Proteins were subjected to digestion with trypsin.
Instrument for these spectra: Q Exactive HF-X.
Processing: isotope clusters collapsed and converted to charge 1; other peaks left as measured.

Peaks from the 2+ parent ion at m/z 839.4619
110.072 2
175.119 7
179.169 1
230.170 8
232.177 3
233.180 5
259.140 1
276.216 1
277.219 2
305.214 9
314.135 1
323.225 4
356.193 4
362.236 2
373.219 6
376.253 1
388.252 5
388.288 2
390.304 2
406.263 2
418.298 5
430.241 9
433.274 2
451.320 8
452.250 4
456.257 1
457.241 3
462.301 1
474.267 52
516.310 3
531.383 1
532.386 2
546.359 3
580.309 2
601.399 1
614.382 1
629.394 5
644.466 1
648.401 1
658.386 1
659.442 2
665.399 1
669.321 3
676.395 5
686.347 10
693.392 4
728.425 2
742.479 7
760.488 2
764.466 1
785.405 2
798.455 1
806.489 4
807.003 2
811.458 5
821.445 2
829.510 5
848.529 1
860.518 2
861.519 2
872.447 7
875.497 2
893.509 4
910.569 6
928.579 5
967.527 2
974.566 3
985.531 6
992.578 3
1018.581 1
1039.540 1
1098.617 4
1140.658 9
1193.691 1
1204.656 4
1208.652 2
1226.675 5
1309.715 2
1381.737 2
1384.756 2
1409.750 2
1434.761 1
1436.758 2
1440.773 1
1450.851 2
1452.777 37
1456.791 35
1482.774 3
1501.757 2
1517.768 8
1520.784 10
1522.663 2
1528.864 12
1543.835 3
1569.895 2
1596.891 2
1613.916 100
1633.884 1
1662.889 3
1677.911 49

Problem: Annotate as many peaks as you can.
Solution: 175.119 [y1 +R]; 373.219 [y3 +PT]; 474.267 [y4 +T]; 686.347 [y6 +PD]; 872.447 [y8 +SV]; 985.531 [y9 +L]; 1098.617 [y10 +L]; 1226.675 [y11 +Q]; 452.250 [b1 +[+304.2071]-M[+15.9949]]; 580.309 [b2 +Q]; 693.392 [b3 +L]; 893.509 [b5 +LS]; 992.578 [b6 +V]; 1204.656 [b8 +PD]; 259.140 [y2-NH3]; 356.193 [y3-NH3]; 456.257 [y4-H2O]; 457.241 [y4-NH3]; 669.321 [y6-NH3]; 967.527 [y9-H2O]; 516.310 [b2-CH4SO]; 629.394 [b3-CH4SO]; 742.479 [b4-CH4SO]; 829.510 [b5-CH4SO]; 875.497 [b5-H2O]; 928.579 [b6-CH4SO]; 974.566 [b6-H2O]; 1140.658 [b8-CH4SO]; 1384.756 [b10-H2O]; 665.399 [a3]; 1677.911 [p]; 314.135 [int PDT]; 305.214 [cleaved tag]

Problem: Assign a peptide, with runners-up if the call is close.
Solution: [+304.2071]-M[+15.9949]QLLSVPDTPTR
Confidence: 99%

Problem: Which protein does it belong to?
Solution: Integrin beta (ITGB4, A0A9F2QX09), residues 1558 to 1569.

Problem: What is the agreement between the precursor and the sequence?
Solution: We calculate m/z 839.4619, so the error is 0.0 ppm.